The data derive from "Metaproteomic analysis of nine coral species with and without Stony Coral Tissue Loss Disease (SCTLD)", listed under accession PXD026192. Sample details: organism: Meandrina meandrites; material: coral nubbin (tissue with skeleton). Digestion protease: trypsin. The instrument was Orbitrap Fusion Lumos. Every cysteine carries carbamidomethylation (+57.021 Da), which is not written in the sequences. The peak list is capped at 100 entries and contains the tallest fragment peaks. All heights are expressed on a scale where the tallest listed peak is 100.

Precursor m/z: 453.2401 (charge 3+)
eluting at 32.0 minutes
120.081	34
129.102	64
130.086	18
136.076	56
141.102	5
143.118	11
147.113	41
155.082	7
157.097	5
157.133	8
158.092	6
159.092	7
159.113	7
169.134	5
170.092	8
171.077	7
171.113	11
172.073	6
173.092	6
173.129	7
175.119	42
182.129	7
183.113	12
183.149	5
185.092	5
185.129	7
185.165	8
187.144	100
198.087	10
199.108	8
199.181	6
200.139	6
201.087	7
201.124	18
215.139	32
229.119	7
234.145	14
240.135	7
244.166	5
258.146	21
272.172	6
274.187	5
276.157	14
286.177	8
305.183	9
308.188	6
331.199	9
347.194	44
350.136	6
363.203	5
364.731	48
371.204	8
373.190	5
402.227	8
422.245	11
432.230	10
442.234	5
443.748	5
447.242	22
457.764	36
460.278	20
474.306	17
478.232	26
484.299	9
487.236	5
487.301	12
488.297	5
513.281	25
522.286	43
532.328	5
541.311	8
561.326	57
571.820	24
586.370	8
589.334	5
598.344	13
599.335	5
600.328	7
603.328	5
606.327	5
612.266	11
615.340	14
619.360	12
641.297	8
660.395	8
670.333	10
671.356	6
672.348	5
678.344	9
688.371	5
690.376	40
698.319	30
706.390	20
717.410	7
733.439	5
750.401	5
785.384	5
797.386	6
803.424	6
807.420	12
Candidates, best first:
  KYADYGVTLAEK	very strong
Modifications: none; Calculated monoisotopic mass: 1356.6925 Da; Precursor mass error: +4.4 ppm; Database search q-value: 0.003; Termini: one end was not made by the enzyme; Order not shown by the fragments: K1-A3
Annotated peaks:
129.102: y(1)-H2O
130.086: y(1)-NH3
136.076: imm(Y)
147.113: y(1)
258.146: y(2)-H2O
276.157: y(2)
286.177: int. TLA
347.194: y(3)
350.136: int. YAD
363.203: b(3)
432.230: y(8)-NH3 2+
460.278: y(4)
478.232: b(4)
561.326: y(5)
641.297: b(5)
660.395: y(6)
698.319: b(6)
717.410: y(7)
797.386: b(7)